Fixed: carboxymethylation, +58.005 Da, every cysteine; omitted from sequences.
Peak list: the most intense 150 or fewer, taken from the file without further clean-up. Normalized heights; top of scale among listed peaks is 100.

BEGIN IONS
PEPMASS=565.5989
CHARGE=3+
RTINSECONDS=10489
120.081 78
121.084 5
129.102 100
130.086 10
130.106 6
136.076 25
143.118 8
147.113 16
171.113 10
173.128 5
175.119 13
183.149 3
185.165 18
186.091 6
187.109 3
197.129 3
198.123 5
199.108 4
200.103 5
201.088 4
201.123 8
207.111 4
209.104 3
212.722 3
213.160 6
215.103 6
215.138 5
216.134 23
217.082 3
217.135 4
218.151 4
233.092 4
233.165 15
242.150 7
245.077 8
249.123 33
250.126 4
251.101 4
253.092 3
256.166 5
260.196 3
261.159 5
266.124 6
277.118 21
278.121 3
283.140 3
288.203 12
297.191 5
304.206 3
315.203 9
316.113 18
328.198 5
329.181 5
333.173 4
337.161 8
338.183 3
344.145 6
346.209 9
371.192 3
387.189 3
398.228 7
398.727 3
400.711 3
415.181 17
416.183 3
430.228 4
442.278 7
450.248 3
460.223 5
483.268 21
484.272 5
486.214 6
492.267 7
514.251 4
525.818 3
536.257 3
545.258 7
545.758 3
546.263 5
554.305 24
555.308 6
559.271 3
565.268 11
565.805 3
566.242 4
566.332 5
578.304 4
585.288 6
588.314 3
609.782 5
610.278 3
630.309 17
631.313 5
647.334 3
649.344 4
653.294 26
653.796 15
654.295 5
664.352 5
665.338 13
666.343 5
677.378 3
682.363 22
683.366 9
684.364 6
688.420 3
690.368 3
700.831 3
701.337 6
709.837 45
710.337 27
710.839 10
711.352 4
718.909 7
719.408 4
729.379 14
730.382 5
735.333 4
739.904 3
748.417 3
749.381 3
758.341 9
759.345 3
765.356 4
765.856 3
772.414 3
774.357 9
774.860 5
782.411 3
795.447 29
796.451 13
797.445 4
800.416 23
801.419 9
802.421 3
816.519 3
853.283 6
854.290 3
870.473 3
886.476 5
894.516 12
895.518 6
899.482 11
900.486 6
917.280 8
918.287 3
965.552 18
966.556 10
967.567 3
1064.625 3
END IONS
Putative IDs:
* FELSENCSERPGLR	99%
Chemical formula: C70H111N21O26S | Mass error: +1.1 ppm | Matched intensity: 27% | Backbone bonds with an ion: 8 of 13 | Source protein: Dynactin subunit 1 (DCTN1, F7H677) | Protein's organism: Callithrix jacchus
Assigned peaks: 120.081 F immonium, 121.084 F immonium isotope, 175.119 y1, 249.123 a2, 250.126 a2 isotope, 277.118 b2, 278.121 b2 isotope, 288.203 y2, 328.198 y3-17, 442.278 y4, 536.257 y9-18^2, 545.258 y9^2, 545.758 y9^2 isotope, 609.782 y10^2, 610.278 y10^2 isotope, 653.294 y11^2, 653.796 y11^2 isotope, 654.295 y11^2 2nd isotope, 700.831 y12-18^2, 709.837 y12^2, 710.337 y12^2 isotope, 710.839 y12^2 2nd isotope, 765.356 y13-18^2, 765.856 y13-18^2 isotope, 774.357 y13^2, 774.860 y13^2 isotope

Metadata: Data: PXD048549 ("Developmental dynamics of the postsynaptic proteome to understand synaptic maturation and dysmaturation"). The study's record names Callithrix jacchus and Mus musculus. The sample: health: normal; time: adult; extract: postsynaptic density fraction. Proteins were digested with trypsin. For these measurements the instrument was Q Exactive HF-X and fragmentation was done by HCD.